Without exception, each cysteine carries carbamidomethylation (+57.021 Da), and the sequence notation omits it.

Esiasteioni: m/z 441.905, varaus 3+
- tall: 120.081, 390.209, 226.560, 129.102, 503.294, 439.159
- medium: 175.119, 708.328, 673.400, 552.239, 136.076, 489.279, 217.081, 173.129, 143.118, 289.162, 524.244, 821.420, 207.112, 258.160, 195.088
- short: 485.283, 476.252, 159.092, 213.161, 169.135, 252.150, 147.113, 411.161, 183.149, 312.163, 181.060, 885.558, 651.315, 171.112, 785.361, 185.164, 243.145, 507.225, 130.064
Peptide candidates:
  DEGHLVGLLTNR, almost certain, 99%
Calculated mass: 1322.6943 Da
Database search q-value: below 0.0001
Source protein: Inosine-5'-monophosphate dehydrogenase (guaB, H9UAF1)
Position in protein: 144-155
Protein's organism: Fervidobacterium pennivorans
Specificity: one end was not made by the enzyme
Residues whose order the peaks leave open: D1-H4
Peak identities:
internal GL-CO: 143.118
internal GL: 171.112
y1: 175.119
internal LV-CO: 185.164
internal GH: 195.088
internal LV: 213.161
a2: 217.081
y4-H2O 2+: 243.145
y4 2+: 252.150
y2: 289.162
y3: 390.209
a4: 411.161
b4: 439.159
y4-H2O: 485.283
y4: 503.294
a5: 524.244
b5: 552.239
b6: 651.315
y6: 673.400
b7: 708.328
b8: 821.420
y8: 885.558

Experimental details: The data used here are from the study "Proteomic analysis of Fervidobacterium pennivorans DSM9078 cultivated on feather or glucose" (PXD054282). Source species: Fervidobacterium pennivorans DSM 9078. Proteolysis was carried out with trypsin. The experiment used Orbitrap Exploris 480 as its mass spectrometer.